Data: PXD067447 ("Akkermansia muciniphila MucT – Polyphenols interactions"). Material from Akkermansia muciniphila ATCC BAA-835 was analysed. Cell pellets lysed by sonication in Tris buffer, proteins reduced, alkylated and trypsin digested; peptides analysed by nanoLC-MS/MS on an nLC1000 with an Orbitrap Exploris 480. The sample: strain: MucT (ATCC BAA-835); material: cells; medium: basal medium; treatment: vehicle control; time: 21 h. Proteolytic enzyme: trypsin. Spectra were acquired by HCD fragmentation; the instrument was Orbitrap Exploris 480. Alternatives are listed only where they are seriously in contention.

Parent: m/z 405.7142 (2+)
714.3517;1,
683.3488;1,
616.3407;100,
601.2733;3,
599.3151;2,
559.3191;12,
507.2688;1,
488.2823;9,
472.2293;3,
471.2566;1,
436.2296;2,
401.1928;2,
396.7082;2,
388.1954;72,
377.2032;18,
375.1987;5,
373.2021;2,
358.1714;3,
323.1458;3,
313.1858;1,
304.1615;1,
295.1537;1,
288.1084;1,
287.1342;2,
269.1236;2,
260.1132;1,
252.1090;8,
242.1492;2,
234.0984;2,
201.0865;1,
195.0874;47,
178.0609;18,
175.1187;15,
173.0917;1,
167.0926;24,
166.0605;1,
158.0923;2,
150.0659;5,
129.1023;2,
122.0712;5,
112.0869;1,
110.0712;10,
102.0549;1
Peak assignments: y1 = 175.12, y2 = 304.16, y3 = 375.20, y4 = 488.28, y5 = 559.32, y6 = 616.34, y7 2+ = 377.20, b2 = 195.09, b3 = 252.11, b4 = 323.15, b5 = 436.23, b6 = 507.27, y1-NH3 = 158.09, y2-NH3 = 287.13, y3-NH3 = 358.17, y4-NH3 = 471.26, y6-NH3 = 599.32, b3-H2O = 234.10, a2 = 167.09, a4 = 295.15, precursor-H2O 2+ = 396.71, internal AE-CO = 173.09, internal AE = 201.09, internal GAL = 242.15, internal GALA = 313.19, immonium E = 102.05, immonium H = 110.07, immonium R-NH3 = 112.09
Proposed sequence: GHGALAER (confident)
Formula: C33H55N13O11 | Species: Akkermansia muciniphila | Peptide ends: one end was not made by the enzyme | Residues whose order the peaks leave open: none